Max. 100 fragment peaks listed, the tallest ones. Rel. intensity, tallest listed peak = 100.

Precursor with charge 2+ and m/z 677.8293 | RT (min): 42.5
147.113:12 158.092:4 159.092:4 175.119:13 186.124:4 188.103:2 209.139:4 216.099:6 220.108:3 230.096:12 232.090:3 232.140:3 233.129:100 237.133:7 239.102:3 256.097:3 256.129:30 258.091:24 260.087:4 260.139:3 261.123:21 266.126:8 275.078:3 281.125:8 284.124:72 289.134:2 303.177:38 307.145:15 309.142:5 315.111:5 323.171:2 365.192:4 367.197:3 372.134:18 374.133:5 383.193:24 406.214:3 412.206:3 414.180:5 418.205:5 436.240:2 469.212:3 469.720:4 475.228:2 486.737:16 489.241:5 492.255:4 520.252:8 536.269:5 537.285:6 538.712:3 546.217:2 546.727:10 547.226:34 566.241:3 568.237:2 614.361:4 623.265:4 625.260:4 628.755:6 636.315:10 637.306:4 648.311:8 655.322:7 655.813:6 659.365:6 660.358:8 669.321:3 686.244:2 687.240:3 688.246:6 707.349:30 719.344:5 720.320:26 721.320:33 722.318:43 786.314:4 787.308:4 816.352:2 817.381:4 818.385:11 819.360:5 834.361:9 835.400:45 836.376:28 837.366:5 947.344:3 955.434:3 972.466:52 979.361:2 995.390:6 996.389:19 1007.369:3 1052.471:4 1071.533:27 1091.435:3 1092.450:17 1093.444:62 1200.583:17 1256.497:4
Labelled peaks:
y_1	175.12
y_2	232.14
y_3	303.18
y_4	418.21
y_5	489.24
y_6	636.32
y_7	707.35
y_8	835.40
y_9	972.47
y_9(2+)	486.74
y_10	1071.53
y_10(2+)	536.27
y_11	1200.58
b_2	284.12
b_3	383.19
b_4	520.25
b_5	648.31
b_6	719.34
b_9	1052.47
y_1-17	158.09
y_8-17	818.39
y_9-17	955.43
a_2	256.13
a_4	492.26
prec-17(2+)	669.32
internal-VHQ	365.19
Suggested sequence: (cam)-PEVHQAFADAGR 0.85; alternatively anything else 0.15
Elemental formula: C58H87N19O19
Precursor mass error: +1.1 ppm
Intensity explained: 38%
Bonds covered: 11 of 11
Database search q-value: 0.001
Source protein: Gelsolin-like domain-containing protein (A0A8R1WEF7)
Residues the ladder does not order: none

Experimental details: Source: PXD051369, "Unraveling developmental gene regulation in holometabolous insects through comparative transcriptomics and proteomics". Taxon: Bombyx mori. Sample conditions: material: whole animal; time: egg, freshly laid (white); stage: egg. Digest: trypsin. Instrument used: Orbitrap Exploris 480. Fragmentation used: HCD.